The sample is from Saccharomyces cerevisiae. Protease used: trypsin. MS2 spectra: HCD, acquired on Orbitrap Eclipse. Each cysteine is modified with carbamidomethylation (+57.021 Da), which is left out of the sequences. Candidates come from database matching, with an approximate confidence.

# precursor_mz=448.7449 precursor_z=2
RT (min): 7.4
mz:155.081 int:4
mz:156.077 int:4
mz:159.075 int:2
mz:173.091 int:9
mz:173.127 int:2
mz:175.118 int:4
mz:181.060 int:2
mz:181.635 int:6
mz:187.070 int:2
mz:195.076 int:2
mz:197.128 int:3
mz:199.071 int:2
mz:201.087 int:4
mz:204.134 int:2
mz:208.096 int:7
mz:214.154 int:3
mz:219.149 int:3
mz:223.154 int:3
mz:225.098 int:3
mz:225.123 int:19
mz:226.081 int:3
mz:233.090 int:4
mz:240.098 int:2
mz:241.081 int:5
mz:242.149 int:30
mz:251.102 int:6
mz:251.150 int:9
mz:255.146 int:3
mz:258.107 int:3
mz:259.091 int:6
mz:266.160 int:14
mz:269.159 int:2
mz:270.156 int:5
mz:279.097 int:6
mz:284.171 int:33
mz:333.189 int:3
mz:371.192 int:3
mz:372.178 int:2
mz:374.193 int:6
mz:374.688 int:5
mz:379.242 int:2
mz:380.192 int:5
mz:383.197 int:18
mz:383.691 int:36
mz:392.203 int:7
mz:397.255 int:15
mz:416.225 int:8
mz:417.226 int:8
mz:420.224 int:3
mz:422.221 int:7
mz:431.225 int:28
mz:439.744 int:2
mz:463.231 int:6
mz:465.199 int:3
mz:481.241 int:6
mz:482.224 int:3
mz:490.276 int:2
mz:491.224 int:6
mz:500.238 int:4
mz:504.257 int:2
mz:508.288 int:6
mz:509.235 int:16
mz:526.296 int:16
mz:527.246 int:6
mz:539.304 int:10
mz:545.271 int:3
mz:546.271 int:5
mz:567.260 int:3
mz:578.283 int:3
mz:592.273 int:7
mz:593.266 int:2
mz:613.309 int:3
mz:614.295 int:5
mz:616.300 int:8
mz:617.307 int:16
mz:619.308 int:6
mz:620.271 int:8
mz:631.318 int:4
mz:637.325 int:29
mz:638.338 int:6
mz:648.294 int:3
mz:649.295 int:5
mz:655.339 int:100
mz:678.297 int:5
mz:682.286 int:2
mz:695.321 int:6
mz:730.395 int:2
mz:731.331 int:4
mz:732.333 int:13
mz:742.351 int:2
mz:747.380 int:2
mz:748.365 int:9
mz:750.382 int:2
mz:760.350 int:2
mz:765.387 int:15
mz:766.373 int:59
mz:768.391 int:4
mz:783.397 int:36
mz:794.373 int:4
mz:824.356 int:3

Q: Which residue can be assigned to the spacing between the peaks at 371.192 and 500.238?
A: Measured gap 129.046 versus residue mass 129.043: a match to glutamate (E).

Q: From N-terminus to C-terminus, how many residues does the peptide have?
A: The peptide is 7 residues long.

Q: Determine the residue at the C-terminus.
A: K, lysine.

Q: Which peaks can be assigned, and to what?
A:
284.171: y2 +HK
397.255: y3 +L
526.296: y4 +E
655.339: y5 +E
783.397: y6 +Q
392.203: y6²⁺
242.149: b2 +LQ
371.192: b3 +E
500.238: b4 +E
750.382: b6 +LH
266.160: y2-H2O
379.242: y3-H2O
508.288: y4-H2O
637.325: y5-H2O
765.387: y6-H2O
766.373: y6-NH3
383.197: y6-H2O²⁺
383.691: y6-NH3²⁺
225.123: b2-NH3
482.224: b4-H2O
214.154: a2
439.744: precursor-H2O²⁺
223.154: int LH-CO
240.098: int QE-H2O
241.081: int EE-H2O
251.150: int LH
258.107: int QE
259.091: int EE
372.178: int EEL
380.192: int ELH
509.235: int EELH

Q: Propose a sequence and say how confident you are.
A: LQEELHK
Confidence: 99%
Lower-ranked matches: nothing close

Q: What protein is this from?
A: Phosphatidate cytidylyltransferase (CDS1, P38221), residues 31 to 37.

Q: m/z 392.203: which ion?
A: The signal at m/z 392.203 is annotated y6²⁺: the last 6 residues (QEELHK), charge 2+.

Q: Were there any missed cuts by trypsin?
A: Zero missed sites.